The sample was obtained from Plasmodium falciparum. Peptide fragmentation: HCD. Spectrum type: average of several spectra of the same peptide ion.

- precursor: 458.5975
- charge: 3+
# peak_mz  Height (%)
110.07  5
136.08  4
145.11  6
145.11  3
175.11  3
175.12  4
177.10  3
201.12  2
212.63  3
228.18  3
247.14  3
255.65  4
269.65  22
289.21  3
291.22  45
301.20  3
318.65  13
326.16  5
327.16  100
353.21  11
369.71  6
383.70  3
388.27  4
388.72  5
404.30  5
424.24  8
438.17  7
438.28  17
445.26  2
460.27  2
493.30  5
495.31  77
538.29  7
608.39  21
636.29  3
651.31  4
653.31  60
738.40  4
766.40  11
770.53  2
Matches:
1) (itraq4)-AHANDLIGFK(itraq4) 99%
Cleavages seen: 8 of 9 | Protein: Merozoite surface protein P12 (PF12, C6KSX0) | Position in protein: 215-224 | Taxon: Plasmodium falciparum | Order taken from the database: A1-H2
Assignments:
291.22 → y1
438.28 → y2
495.31 → y3
608.39 → y4
353.21 → b2
424.24 → b3
212.63 → b3^2+
538.29 → b4
269.65 → b4^2+
653.31 → b5
327.16 → b5^2+
766.40 → b6
383.70 → b6^2+
636.29 → b5-NH3
318.65 → b5-NH3^2+
738.40 → a6
438.17 → internal HAND
110.07 → immonium H
145.11 → whole tag